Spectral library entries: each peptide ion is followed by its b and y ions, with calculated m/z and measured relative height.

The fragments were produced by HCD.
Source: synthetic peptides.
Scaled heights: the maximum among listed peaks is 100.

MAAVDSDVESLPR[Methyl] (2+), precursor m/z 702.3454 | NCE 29
[189.135,2%] [y1]
[203.085,28%] [b2]
[274.122,60%] [b3]
[286.187,14%] [y2]
[373.190,7%] [b4]
[399.271,5%] [y3]
[486.303,13%] [y4]
[488.217,7%] [b5]
[601.307,2%] [y11^2]
[615.346,25%] [y5]
[690.276,4%] [b7]
[714.414,17%] [y6]
[829.441,16%] [y7]
[916.473,34%] [y8]
[1031.500,100%] [y9]
[1130.569,30%] [y10]
[1201.606,22%] [y11]
[1272.643,5%] [y12]

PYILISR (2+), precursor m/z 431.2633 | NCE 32
[175.119,20%] [y1]
[261.123,46%] [b2]
[262.151,6%] [y2]
[374.207,8%] [b3]
[375.235,17%] [y3]
[488.319,59%] [y4]
[601.403,100%] [y5]
[764.466,77%] [y6]

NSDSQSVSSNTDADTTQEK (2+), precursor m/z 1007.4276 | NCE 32
[147.113,4%] [y1]
[202.082,23%] [b2]
[276.155,5%] [y2]
[317.109,14%] [b3]
[404.141,16%] [b4]
[404.214,8%] [y3]
[505.262,19%] [y4]
[532.200,10%] [b5]
[606.309,31%] [y5]
[619.232,8%] [b6]
[718.300,6%] [b7]
[721.336,17%] [y6]
[792.373,25%] [y7]
[907.400,16%] [y8]
[1008.448,17%] [y9]
[1122.491,20%] [y10]
[1209.523,34%] [y11]
[1296.555,100%] [y12]
[1395.623,27%] [y13]
[1482.655,39%] [y14]
[1610.714,4%] [y15]
[1697.746,4%] [y16]

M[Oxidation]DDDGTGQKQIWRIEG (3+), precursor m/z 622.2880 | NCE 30
[205.082,7%] [y2]
[263.070,32%] [b2]
[378.097,18%] [b3]
[474.267,29%] [y4]
[493.124,10%] [b4]
[515.296,21%] [y8^2]
[546.717,5%] [b10^2]
[550.145,5%] [b5]
[579.325,6%] [y9^2]
[607.836,27%] [y10^2]
[651.193,5%] [b6]
[658.359,14%] [y11^2]
[660.346,100%] [y5]
[686.870,59%] [y12^2]
[744.384,47%] [y13^2]
[773.430,63%] [y6]
[801.897,67%] [y14^2]
[859.411,62%] [y15^2]
[901.489,61%] [y7]
[1029.584,11%] [y8]

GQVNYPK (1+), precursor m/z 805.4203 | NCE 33
[147.113,13%] [y1]
[186.087,76%] [b2]
[244.166,100%] [y2]
[285.156,32%] [b3]
[399.199,35%] [b4]
[407.229,39%] [y3]
[521.272,25%] [y4]
[562.262,40%] [b5]
[620.340,15%] [y5]
[659.315,2%] [b6]

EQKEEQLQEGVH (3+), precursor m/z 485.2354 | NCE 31
[156.077,100%] [y1]
[255.145,8%] [y2]
[258.108,9%] [b2]
[285.138,4%] [y5^2]
[312.167,40%] [y3]
[341.680,6%] [y6^2]
[386.203,4%] [b3]
[386.677,3%] [b6^2]
[441.209,61%] [y4]
[443.219,4%] [b7^2]
[515.246,11%] [b4]
[569.268,36%] [y5]
[598.799,15%] [y10^2]
[644.289,8%] [b5]
[682.352,28%] [y6]
[772.347,9%] [b6]
[885.431,3%] [b7]
[1068.496,2%] [y9]

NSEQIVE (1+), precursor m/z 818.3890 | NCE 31
[202.082,50%] [b2]
[331.125,53%] [b3]
[459.183,100%] [b4]
[572.267,30%] [b5]